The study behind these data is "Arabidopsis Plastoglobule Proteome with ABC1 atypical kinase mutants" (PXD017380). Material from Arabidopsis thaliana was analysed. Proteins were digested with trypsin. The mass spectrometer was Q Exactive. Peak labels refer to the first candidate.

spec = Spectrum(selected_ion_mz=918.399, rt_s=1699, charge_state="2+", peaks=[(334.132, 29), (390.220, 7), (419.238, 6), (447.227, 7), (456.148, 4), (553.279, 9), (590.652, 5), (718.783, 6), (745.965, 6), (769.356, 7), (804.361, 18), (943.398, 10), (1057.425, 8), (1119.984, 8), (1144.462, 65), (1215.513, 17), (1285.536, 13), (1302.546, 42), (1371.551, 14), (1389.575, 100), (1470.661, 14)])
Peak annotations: 553.279 -> y4, 769.356 -> y6 +TD, 943.398 -> y7 +C(+71.04), 1144.462 -> y9 +SN, 1215.513 -> y10 +A, 1302.546 -> y11 +S, 1389.575 -> y12 +S, 447.227 -> b4, 1371.551 -> y12-18
Possible peptides:
  FGEISSASNC(+71.04)TDYQSR, 90%
Mods: propionamide on C10
Formula: C75H114N22O30S
Monoisotopic mass: 1834.7792 Da
Share of listed intensity explained: 68%
Bond coverage: 7 of 15